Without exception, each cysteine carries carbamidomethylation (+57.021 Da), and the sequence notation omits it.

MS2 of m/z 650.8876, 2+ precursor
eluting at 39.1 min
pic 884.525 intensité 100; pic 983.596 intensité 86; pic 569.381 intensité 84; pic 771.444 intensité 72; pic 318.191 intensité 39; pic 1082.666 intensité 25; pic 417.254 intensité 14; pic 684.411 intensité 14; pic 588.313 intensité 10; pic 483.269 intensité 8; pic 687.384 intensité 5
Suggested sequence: AFVVISDPIIAR
How sure: 99%
Next best: none in contention
Mods: none | Stretches of unproven order: A1-F2, P8-R12
Assigned peaks: [(569.381, "y5"), (684.411, "y6 +D"), (771.444, "y7 +S"), (884.525, "y8 +I"), (983.596, "y9 +V"), (1082.666, "y10 +V"), (417.254, "b4")]

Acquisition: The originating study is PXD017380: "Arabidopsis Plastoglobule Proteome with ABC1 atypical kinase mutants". The specimen is from Arabidopsis thaliana. The sample: strain: Col-0; time: 2.5 weeks growth; medium: soil, 16 hour photoperiod. Peptides were generated by digestion with trypsin. Measured on Q Exactive.